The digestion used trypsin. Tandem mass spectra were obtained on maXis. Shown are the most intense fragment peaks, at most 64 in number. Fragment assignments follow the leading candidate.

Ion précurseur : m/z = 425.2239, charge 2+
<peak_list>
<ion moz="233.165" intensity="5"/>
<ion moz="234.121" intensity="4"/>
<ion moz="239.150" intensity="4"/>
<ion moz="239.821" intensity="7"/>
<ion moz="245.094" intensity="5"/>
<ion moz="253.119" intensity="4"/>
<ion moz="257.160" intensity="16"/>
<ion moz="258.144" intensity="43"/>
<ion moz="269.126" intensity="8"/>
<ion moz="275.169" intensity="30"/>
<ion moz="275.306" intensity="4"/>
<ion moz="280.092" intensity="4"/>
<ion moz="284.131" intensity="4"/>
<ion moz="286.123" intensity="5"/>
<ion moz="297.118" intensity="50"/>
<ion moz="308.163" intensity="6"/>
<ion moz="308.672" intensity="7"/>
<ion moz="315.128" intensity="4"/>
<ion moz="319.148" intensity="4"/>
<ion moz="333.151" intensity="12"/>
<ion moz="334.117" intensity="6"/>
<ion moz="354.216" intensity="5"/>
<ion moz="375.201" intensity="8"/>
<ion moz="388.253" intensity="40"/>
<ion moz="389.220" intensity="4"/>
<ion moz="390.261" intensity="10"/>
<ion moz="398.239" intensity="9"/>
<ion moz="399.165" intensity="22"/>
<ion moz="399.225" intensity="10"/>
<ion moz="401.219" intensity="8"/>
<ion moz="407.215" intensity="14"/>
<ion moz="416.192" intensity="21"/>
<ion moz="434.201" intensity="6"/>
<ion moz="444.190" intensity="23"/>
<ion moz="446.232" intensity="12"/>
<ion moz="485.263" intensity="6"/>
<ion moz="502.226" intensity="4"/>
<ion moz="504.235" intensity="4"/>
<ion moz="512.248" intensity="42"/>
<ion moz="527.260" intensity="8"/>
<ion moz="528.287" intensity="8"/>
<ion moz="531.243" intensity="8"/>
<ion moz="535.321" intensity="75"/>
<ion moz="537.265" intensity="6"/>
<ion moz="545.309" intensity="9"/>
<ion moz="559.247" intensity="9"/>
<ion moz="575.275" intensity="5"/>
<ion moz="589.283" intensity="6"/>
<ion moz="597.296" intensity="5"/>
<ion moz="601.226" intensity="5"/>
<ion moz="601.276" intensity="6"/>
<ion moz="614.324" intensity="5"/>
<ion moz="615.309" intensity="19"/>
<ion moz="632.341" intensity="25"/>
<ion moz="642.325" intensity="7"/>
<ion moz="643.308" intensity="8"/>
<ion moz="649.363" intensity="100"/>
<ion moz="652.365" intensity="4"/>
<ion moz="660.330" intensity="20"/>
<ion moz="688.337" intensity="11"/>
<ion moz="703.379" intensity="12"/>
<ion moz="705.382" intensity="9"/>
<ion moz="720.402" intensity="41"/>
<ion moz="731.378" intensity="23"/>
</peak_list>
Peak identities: 275.17: y2 +QK, 388.25: y3 +L, 535.32: y4 +F, 649.36: y5 +N, 720.40: y6 +A, 315.13: b3 +EAN, 575.28: b5 +FL, 257.16: y2-H2O, 258.14: y2-NH3, 632.34: y5-NH3, 703.38: y6-NH3, 297.12: b3-H2O, 444.19: b4-H2O, 333.15: internal ANF, 375.20: internal NFL
Rank 1: EANFLQK (prob. 98%)
Mods: none; Formula: C38H60N10O12; Intensity explained: 53%; Backbone bonds with an ion: 5 of 6; From protein: Lysophospholipase 1 (PLB1, P39105); Position in protein: 381-387; Observed mass: 848.433 Da; Residues the ladder does not order: Q6-K7